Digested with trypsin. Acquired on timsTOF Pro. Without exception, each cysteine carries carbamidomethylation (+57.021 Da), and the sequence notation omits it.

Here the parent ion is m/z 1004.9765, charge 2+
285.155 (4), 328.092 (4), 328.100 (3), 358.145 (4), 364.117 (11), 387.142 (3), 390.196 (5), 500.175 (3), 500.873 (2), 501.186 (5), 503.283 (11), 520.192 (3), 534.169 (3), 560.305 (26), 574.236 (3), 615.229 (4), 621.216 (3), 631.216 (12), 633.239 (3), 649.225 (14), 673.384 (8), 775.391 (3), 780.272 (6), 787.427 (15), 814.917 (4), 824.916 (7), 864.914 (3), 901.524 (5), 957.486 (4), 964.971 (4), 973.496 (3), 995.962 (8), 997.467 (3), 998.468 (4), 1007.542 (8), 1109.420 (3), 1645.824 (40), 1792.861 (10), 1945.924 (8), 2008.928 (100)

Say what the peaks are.
- 390.196: y3+
- 503.283: y4+
- 560.305: y5+
- 673.384: y6+
- 787.427: y7+
- 1645.824: y15+
- 1792.861: y16+
- 364.117: b3+
- 649.225: b6+
- 780.272: b7+
- 1109.420: b10+
- 814.917: y15-NH3++
- 500.175: b5-H2O+
- 631.216: b6-H2O+
- 995.962: parent-H2O++
- 2008.928: parent+
- 285.155: internal NLG
- 633.239: internal PGMMDT

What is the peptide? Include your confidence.
ESM(+15.99)PGMMDTILNLGLNEK, probability 0.90

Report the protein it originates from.
Pyruvate, phosphate dikinase (Amuc_1974, B2UNS1), residues 113 to 130.